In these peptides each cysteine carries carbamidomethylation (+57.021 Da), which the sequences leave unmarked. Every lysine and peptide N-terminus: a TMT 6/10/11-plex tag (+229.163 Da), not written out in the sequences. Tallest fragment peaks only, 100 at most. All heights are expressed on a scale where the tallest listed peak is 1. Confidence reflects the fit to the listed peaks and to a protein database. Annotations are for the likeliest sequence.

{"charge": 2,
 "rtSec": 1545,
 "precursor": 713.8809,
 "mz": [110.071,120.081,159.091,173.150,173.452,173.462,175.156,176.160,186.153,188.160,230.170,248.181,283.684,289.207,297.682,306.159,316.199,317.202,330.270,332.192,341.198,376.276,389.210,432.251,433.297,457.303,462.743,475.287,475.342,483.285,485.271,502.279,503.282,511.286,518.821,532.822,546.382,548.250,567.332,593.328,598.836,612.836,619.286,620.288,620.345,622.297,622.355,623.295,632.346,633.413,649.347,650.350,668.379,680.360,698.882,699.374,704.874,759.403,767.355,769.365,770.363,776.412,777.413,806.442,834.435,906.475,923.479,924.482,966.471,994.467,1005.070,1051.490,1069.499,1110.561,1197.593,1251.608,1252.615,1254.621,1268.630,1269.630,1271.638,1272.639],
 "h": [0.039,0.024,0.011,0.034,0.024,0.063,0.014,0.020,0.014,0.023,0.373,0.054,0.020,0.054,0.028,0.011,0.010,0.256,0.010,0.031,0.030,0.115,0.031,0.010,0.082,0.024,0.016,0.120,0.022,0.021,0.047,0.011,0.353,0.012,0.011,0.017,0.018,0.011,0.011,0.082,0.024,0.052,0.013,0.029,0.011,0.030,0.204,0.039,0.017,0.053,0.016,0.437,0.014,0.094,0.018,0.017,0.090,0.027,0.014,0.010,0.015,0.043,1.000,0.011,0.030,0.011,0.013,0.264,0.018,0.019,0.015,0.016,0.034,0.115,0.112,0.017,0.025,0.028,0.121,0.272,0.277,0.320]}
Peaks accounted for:
- 120.081: imm F
- 159.091: imm W
- 230.170: cleaved tag
- 289.207: a1
- 317.202: b1
- 376.276: y1
- 389.210: y5^2+
- 433.297: y2
- 462.743: y6^2+
- 475.287: a2
- 485.271: b2-H2O
- 503.282: b2
- 593.328: y3
- 622.355: a3
- 632.346: b3-H2O
- 650.350: b3
- 680.360: y4
- 704.874: prec-H2O^2+
- 759.403: y5-H2O
- 777.413: y5
- 806.442: a5
- 834.435: b5
- 906.475: y6-H2O
- 924.482: y6
- 966.471: a6
- 994.467: b6
- 1051.490: b7
- 1110.561: y7
ID: SWFPSCGK
Estimated confidence: 99%
PTMs: only the fixed ones; Molecular formula: C60[13C]8H101N13[15N]2O16S; Share of listed intensity explained: 64%; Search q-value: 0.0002; From protein: Isoform 7 of Outer dense fiber protein 2 (ODF2, Q5BJF6-7); Protein positions: 54-61; Organism: Homo sapiens; Stretches of unproven order: none

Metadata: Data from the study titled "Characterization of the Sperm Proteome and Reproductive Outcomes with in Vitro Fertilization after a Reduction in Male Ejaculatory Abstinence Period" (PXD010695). Species of origin: Homo sapiens. The study asks why semen from a short ejaculatory abstinence gives better sperm quality and IVF outcomes. Normal men gave a semen sample after 3–7 days of abstinence and a second one after 1–3 hours, and sperm proteomes and protein lysine modifications were compared between the two abstinence periods. Digestion was done with trypsin. Instrument and fragmentation method: Orbitrap Fusion, HCD.